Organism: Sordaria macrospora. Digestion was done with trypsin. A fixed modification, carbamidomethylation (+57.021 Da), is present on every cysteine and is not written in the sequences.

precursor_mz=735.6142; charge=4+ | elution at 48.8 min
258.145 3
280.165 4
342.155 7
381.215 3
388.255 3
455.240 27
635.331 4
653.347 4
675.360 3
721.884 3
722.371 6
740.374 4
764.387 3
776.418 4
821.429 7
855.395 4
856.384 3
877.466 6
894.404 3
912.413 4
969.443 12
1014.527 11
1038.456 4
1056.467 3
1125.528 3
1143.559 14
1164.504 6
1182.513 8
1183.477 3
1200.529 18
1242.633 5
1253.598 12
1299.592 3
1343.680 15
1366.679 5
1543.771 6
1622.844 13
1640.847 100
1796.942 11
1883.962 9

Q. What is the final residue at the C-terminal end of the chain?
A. Lysine, i.e. K.

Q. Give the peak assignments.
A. y3 +LQK = 388.26, y6 +SAE = 675.36, y7 +T = 776.42, y8 +T = 877.47, y9 +H = 1014.53, y10 +E = 1143.56, y11 +V = 1242.63, y12 +T = 1343.68, y13^2 +V = 721.88, y14 +T = 1543.77, y15 +P = 1640.85, y17 +GV = 1796.94, y18 +S = 1883.96, b3 +HGF = 342.16, b4 +L = 455.24, b6 +PT = 653.35, b7 +S = 740.37, b8 +D = 855.40, b9 +G = 912.41, b10 +G = 969.44, b11 +S = 1056.47, b13 +SG = 1200.53, b14 +V = 1299.59, y2-NH3 = 258.15, y15-H2O = 1622.84, b6-H2O = 635.33, b7-H2O = 722.37, b9-H2O = 894.40, b11-H2O = 1038.46, b13-H2O = 1182.51

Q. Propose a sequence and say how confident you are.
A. HGFLPTSDGGSSGVPTVTVEHTTSAELQK
P(correct): 99%

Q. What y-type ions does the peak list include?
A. y3, y6, y7, y8, y9, y10, y11, y12, y13, y14, y15, y17 and y18.